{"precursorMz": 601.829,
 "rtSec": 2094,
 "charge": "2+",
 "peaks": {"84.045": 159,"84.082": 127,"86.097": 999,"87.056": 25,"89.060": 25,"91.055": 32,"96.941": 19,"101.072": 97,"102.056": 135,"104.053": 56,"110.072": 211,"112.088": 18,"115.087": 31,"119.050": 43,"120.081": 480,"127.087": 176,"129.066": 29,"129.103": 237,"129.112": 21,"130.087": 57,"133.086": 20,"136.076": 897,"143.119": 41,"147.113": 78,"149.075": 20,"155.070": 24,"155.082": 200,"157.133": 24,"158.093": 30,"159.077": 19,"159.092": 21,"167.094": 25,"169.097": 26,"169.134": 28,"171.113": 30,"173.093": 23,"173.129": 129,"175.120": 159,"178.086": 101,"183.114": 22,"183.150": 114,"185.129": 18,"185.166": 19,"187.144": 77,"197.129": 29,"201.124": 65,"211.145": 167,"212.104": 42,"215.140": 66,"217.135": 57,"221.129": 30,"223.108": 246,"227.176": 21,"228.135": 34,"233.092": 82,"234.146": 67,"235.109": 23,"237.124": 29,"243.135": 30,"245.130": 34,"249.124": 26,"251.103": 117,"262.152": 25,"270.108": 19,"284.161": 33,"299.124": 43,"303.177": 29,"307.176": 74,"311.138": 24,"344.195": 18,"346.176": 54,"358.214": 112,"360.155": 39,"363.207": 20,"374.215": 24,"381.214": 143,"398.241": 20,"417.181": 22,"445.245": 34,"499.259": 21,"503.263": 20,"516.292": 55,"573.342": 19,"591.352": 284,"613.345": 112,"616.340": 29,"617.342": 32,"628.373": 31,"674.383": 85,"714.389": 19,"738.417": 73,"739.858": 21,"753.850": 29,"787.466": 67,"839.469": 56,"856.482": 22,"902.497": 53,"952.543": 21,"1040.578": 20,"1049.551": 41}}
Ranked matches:
#1 YSLTFPLFSK	99%
Molecular formula: C60H87N11O15 | Monoisotopic mass: 1201.6383 Da | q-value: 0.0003 | Protein match: Glutathione peroxidase (gpo, A0A0K2GAD2) | Organism: Nitrospira moscoviensis | Precursor neutral mass: 1201.643 Da
Labelled peaks: imm L/I (86.097), imm Y (136.076), imm F (120.081), y5 (591.352), a2 (223.108), y1-H2O (129.103), internal PL (211.145), y3 (381.214), internal SL-CO (173.129), imm K-NH3 (84.082), b2 (251.103), internal PL-CO (183.150), internal FPL (358.214), b2-H2O (233.092), y1 (147.113), internal LT-CO (187.144), y6 (738.417), y2 (234.146), internal LT (215.140), internal SL (201.124), y1-NH3 (130.087), internal FP-CO (217.135), y7 (839.469), b3-H2O (346.176), internal PLFS (445.245), internal FP (245.130), internal TF-CO (221.129), internal LT-H2O (197.129), internal TF (249.124), internal FS (235.109), internal SL-H2O (183.114), y8 (952.543), y3-H2O (363.207), y5-H2O (573.342)

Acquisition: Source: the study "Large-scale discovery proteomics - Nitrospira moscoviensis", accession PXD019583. Sample species: Nitrospira moscoviensis. Conditions of this sample: strain: M-1; genome: NZ_CP011801.1; material: cells; medium: NOB mineral salts medium with nitrite; setting: membrane bioreactor, steady state; extract: membrane protein fraction (DDM solubilised). Protease: trypsin. The mass spectrometer used for acquisition was Q Exactive.